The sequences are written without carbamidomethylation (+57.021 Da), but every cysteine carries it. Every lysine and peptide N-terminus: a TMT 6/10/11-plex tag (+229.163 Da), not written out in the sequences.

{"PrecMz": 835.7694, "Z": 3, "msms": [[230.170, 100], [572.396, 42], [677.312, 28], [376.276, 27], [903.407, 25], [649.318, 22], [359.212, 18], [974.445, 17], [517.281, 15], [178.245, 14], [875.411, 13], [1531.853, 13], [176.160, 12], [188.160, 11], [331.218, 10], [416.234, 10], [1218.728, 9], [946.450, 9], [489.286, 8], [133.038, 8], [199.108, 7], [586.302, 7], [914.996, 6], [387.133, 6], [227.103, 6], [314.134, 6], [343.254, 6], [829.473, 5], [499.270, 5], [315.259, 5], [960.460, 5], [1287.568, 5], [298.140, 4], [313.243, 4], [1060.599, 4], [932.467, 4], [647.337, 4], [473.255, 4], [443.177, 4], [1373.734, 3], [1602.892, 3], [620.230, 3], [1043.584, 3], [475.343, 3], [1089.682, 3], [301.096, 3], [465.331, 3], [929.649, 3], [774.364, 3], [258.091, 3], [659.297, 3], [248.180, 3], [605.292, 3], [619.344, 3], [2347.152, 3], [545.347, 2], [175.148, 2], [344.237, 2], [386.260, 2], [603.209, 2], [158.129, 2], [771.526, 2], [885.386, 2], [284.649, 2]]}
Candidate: EGTCPEAPTDECKPVK
Match confidence: 99%
Runners-up: none close
Molecular formula: C98[13C]12H180N23[15N]3O35S2
Calculated monoisotopic mass: 2504.2859 Da
Mass error: +0.2 ppm
Explained intensity: 79%
Bond coverage: 13 of 15
Organism: Homo sapiens
Neutral mass: 2504.286 Da
Assigned peaks: 376.276 [y1], 475.343 [y2], 572.396 [y3], 929.649 [y4], 465.331 [y4^2], 1089.682 [y5], 545.347 [y5^2], 1218.728 [y6], 1531.853 [y9], 1602.892 [y10], 914.996 [y12^2], 359.212 [b1], 416.234 [b2], 517.281 [b3], 677.312 [b4], 774.364 [b5], 903.407 [b6], 974.445 [b7], 1287.568 [b10], 499.270 [b3-H2O], 659.297 [b4-H2O], 331.218 [a1], 489.286 [a3], 649.318 [a4], 875.411 [a6], 946.450 [a7], 199.108 [internal PT], 227.103 [internal PE], 258.091 [internal CP], 298.140 [internal PEA], 314.134 [internal PTD], 387.133 [internal CPE], 443.177 [internal PTDE], 603.209 [internal PTDEC], 647.337 [internal ECK], 960.460 [internal PTDECK], 230.170 [whole tag]

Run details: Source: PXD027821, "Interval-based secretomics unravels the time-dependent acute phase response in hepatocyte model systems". The analysed material came from Homo sapiens. Sample conditions: material: secretome (cell culture supernatant). Protein digestion was performed with trypsin. The spectra were recorded on Q Exactive.